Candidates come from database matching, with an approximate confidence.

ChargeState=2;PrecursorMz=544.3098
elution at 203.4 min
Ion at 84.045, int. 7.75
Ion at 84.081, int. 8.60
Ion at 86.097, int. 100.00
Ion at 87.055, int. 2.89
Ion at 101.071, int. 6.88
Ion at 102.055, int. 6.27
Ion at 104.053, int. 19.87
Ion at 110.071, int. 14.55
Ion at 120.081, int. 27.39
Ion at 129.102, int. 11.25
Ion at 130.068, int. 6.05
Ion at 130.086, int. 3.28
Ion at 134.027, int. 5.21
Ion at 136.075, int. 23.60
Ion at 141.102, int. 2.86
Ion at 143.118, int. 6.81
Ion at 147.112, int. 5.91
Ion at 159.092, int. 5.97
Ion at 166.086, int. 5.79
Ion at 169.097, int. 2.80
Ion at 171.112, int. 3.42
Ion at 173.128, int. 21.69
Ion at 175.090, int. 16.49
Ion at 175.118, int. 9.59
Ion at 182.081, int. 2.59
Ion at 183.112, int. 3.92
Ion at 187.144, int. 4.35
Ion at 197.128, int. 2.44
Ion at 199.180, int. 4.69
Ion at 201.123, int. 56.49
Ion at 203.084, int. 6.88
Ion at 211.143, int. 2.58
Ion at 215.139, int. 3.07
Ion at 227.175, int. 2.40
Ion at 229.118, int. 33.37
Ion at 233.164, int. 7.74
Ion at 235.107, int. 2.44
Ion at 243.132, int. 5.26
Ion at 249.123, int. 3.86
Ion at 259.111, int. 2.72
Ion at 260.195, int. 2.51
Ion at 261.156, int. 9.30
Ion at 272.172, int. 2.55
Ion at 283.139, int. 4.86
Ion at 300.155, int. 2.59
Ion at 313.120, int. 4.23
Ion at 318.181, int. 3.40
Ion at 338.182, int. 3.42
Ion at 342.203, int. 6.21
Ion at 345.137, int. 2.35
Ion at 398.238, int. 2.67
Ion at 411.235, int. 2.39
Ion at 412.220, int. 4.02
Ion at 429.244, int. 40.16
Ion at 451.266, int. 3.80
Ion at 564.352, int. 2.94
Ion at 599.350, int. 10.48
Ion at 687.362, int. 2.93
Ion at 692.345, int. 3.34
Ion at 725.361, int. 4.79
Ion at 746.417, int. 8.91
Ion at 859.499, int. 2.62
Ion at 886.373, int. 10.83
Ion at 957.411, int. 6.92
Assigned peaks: {"y1 +K": 147.11, "y2 +N": 261.16, "y4 +PA": 429.24, "y6 +GI": 599.35, "y7 +F": 746.42, "y8 +L": 859.50, "b2 +DI": 229.12, "b3 +L": 342.20, "y1-H2O": 129.10, "y1-NH3": 130.09, "y4-H2O": 411.24, "y4-NH3": 412.22, "a2": 201.12, "int. PA-CO": 141.10, "int. GI-CO": 143.12, "int. PA": 169.10, "int. GI": 171.11, "int. IL-CO": 199.18, "int. IP": 211.14, "int. IL": 227.18, "int. PAN": 283.14, "int. LFG": 318.18, "imm(K-NH3)": 84.08, "imm(L/I)": 86.10, "imm(N)": 87.06, "imm(F)": 120.08}
Sequence: DILFGIPANK (0.99)
Modifications: none | Formula: C51H82N12O14 | Calculated mass: 1086.6073 Da | Bond coverage: 6 of 9 | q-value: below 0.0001 | From protein: DLG associated protein 1 (DLGAP1, A0A8I3ZYF1) | Residues: 8-17 | Organism: Callithrix jacchus | Neutral mass: 1086.605 Da

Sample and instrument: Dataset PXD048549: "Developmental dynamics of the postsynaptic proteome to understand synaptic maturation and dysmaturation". Organisms in this study: Callithrix jacchus and Mus musculus. Sample details: health: normal; time: adult; extract: postsynaptic density fraction. The enzyme used for digestion was trypsin. Fragmentation by HCD; spectra measured on Q Exactive HF-X.